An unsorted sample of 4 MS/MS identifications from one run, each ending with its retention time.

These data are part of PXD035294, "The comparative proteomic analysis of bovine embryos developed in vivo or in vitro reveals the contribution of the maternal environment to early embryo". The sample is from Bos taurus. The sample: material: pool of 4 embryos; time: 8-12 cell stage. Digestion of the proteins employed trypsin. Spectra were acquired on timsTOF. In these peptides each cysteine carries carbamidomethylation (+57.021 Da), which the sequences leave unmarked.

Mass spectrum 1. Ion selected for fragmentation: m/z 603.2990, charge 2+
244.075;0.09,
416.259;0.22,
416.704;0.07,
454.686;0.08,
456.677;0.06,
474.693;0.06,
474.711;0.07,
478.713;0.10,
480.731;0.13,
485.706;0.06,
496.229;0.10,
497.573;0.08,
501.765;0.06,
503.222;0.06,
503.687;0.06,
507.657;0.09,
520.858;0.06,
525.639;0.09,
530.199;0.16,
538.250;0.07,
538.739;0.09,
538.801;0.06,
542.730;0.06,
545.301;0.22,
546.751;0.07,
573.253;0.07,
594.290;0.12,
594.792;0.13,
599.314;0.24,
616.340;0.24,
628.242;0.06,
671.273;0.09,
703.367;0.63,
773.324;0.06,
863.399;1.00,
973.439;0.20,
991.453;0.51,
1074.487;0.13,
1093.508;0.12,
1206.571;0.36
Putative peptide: ITQCSAEIQR
Confidence: almost certain, 99%
Alternative assignments: nothing close
Matched peaks:
y3: 416.26
y8++: 496.23
b4: 503.22
y4: 545.30
y9++: 546.75
precursor-H2O++: 594.29
precursor-NH3++: 594.79
y5-NH3: 599.31
y5: 616.34
y6: 703.37
y7: 863.40
y8-H2O: 973.44
y8: 991.45
y9-H2O: 1074.49
Retention time: 13.4 min

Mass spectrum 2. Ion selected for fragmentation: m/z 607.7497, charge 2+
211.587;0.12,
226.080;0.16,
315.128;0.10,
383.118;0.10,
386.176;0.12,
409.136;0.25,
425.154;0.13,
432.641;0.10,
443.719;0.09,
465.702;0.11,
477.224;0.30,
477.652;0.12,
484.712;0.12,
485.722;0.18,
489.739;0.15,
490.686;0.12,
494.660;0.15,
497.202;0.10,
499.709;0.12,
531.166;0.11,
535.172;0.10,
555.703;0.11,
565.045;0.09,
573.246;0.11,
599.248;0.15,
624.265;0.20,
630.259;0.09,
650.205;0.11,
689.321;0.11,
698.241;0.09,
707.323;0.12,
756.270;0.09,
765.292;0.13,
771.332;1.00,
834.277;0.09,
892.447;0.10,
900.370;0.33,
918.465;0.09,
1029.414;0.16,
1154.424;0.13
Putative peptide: ANEEFM(+15.99)ESNK
Confidence: almost certain, 99%
Alternative assignments: nothing close
Matched peaks:
b3: 315.13
y4: 477.22
y5: 624.27
y6: 771.33
y7: 900.37
y8: 1029.41
Retention time: 7.2 min

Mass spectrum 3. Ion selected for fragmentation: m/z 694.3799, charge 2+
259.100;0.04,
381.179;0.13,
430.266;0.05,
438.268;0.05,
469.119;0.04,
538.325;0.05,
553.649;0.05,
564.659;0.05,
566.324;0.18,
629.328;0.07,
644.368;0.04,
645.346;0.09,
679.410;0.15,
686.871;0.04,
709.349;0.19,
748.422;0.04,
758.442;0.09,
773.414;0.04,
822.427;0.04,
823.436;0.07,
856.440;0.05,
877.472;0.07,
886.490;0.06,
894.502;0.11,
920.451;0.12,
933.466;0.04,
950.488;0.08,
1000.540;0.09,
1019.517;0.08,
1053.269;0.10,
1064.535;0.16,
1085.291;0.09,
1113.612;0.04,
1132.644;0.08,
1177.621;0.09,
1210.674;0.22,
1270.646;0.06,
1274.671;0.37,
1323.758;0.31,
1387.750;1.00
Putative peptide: LPLNQISQISM(+15.99)K
Confidence: almost certain, 99%
Alternative assignments: nothing close
Matched peaks:
y3: 381.18
y4-CH4SO: 430.27
b4: 438.27
b5: 566.32
y11-NH3++: 629.33
b6: 679.41
y6: 709.35
b7-H2O: 748.42
y7-CH4SO: 758.44
y7: 822.43
b8-NH3: 877.47
y8-CH4SO: 886.49
b8: 894.50
y8-NH3: 933.47
y8: 950.49
y9-CH4SO: 1000.54
y9: 1064.54
y10: 1177.62
y11-CH4SO: 1210.67
y11: 1274.67
precursor: 1387.75
Retention time: 51.4 min

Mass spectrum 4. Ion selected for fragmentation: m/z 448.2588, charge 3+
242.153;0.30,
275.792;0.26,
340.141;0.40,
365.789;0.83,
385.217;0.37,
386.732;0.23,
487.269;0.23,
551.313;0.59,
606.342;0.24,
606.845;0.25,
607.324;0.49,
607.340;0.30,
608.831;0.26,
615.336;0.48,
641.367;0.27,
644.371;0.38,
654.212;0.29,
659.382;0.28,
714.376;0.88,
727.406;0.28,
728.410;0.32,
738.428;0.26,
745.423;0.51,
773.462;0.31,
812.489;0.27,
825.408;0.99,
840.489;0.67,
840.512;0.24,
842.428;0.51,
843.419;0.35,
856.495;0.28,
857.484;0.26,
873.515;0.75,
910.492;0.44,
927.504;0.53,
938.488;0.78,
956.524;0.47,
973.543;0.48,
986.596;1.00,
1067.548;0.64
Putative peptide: LQDLTLRDLQK
Confidence: almost certain, 99%
Alternative assignments: nothing close
Matched peaks:
b2: 242.15
int(LRD): 385.22
y6++: 386.73
y9++: 551.31
y10-H2O++: 606.34
y10-H2O++ isotope: 606.85
y10++: 615.34
y5-H2O: 641.37
y5: 659.38
a7: 812.49
b7: 840.49
y7-NH3: 856.50
y7: 873.52
b8-NH3: 938.49
y8: 986.60
Retention time: 43.2 min